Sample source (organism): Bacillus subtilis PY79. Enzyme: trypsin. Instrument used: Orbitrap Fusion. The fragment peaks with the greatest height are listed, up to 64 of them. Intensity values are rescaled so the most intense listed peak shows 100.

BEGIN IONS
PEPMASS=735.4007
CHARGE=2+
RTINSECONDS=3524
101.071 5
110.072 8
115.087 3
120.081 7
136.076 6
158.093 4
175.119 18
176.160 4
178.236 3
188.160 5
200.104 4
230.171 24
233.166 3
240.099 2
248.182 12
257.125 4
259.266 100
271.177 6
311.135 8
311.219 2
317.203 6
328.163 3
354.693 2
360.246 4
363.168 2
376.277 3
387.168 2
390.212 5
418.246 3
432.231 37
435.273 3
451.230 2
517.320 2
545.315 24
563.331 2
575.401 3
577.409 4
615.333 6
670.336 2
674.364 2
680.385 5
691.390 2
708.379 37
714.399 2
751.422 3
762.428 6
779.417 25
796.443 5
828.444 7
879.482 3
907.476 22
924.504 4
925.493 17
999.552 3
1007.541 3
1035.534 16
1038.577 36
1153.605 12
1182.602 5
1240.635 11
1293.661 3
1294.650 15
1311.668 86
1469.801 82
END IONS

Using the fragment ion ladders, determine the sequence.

With a charge of 2+, the precursor at m/z 735.4007 amounts to 1468.787 Da as a neutral molecule.

y series, read from the C-terminus, starting from water plus a proton (19.018):
y1 175.119: +156.101 = R
y3 435.273: +260.154 = perhaps F + L/I (order unknown)
y4 563.331: +128.058 = Q
y5 691.390: +128.059 = Q
y6 762.428: +71.038 = A
y7 925.493: +163.065 = Y
y8 1038.577: +113.084 = L/I
y9 1153.605: +115.028 = D
Difference between MH+ and the last y ion: 316.19 = S with the terminal +229.16

b series (read from the N-terminus; start 1.007, a proton):
b1 317.203: +316.196 = S with the terminal +229.16
b2 432.231: +115.028 = D
b3 545.315: +113.084 = L/I
b4 708.379: +163.064 = Y
b5 779.417: +71.038 = A
b6 907.476: +128.059 = Q
b7 1035.534: +128.058 = Q
b8 1182.602: +147.068 = F
MH+ less water exceeds the last b ion by 269.18, corresponding to perhaps L/I + R (order unknown)

Across the two ladders, b 1182.602 to the complement of y 175.119: 113.08 = L/I

The peptide that matches is [TMT6plex]-SDIYAQQFLR, with a calculated mass of 1468.788 Da. The steps do not tell L from I, so the letters chosen there are not shown by the ladders.

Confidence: confident, 99%
Fragment matches:
175.12  y1+ +R
435.27  y3+ +FL
563.33  y4+ +Q
691.39  y5+ +Q
762.43  y6+ +A
925.49  y7+ +Y
1038.58  y8+ +I
1153.61  y9+ +D
317.20  b1+ +[TMT6plex]-S
432.23  b2+ +D
545.32  b3+ +I
708.38  b4+ +Y
779.42  b5+ +A
907.48  b6+ +Q
1035.53  b7+ +Q
1182.60  b8+ +F
158.09  y1-NH3+
271.18  y2-NH3+
418.25  y3-NH3+
674.36  y5-NH3+
517.32  a3+
680.39  a4+
751.42  a5+
879.48  a6+
1007.54  a7+
1469.80  p+
328.16  internal-AQQ
363.17  internal-YAQ
101.07  immonium Q
120.08  immonium F
136.08  immonium Y
230.17  cleaved tag